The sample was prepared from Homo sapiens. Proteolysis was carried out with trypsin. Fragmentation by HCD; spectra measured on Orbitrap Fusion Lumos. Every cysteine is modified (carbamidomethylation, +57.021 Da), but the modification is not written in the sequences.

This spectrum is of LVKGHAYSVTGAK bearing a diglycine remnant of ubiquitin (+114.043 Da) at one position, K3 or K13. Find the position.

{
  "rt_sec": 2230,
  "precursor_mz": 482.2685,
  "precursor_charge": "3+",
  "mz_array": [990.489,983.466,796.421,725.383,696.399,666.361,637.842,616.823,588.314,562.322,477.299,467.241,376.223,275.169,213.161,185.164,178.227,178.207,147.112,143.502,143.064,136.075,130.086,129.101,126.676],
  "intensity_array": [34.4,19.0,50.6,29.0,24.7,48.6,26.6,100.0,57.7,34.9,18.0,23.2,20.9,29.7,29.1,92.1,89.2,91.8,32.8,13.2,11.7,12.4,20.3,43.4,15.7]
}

The fragment evidence, y6 at 562.322, y8 at 796.421 and y10 at 990.489, agrees with K3 but not with K13. The site turns out to be K3: LVK[GG]GHAYSVTGAK.

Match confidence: 99%
Assigned peaks:
147.112 → y1
275.169 → y3
376.223 → y4
562.322 → y6
725.383 → y7
796.421 → y8
467.241 → y9 2+
990.489 → y10
616.823 → y11 2+
666.361 → y12 2+
213.161 → b2
129.101 → y1-H2O
130.086 → y1-NH3
185.164 → a2
136.075 → imm Y